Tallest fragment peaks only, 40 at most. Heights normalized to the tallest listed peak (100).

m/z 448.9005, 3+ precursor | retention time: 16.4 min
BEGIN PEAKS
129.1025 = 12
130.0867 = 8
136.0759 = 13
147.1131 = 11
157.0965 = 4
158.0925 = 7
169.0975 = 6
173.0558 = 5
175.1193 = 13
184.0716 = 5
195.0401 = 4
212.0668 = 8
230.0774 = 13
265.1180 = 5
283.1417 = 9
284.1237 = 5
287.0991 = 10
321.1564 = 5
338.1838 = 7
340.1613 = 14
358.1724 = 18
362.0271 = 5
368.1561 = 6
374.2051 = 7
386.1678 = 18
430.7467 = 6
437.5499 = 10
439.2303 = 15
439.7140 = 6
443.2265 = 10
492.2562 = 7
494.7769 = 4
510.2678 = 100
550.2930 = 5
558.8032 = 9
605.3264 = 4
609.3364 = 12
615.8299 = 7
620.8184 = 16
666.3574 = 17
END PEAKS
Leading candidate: NNQQLDRDTIK 0.99
PTMs: none
Monoisotopic mass: 1343.6793 Da
Precursor mass error: +0.2 ppm
Explained intensity: 20%
Bonds covered: 6 of 10
Species: Dictyostelium discoideum
Neutral mass: 1343.680 Da
Stretches of unproven order: D6-I10
Ions assigned:
129.1025 → y1-H2O
130.0867 → y1-NH3
147.1131 → y1
212.0668 → b2-NH3
374.2051 → y6^2
430.7467 → y7^2
443.2265 → prec-NH3^3
494.7769 → y8^2
550.2930 → y9-NH3^2
558.8032 → y9^2
615.8299 → y10^2

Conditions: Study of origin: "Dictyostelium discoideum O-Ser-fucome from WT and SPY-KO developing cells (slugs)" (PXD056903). The sample was prepared from Dictyostelium discoideum. Conditions of this sample: strain: AX3; genotype: wild type; treatment: immunoprecipitation with anti-O-Ser-fucose antibody; extract: anti-FOS immunoprecipitate. Proteolysis: trypsin. Instrument = Q Exactive Plus; fragmentation = HCD.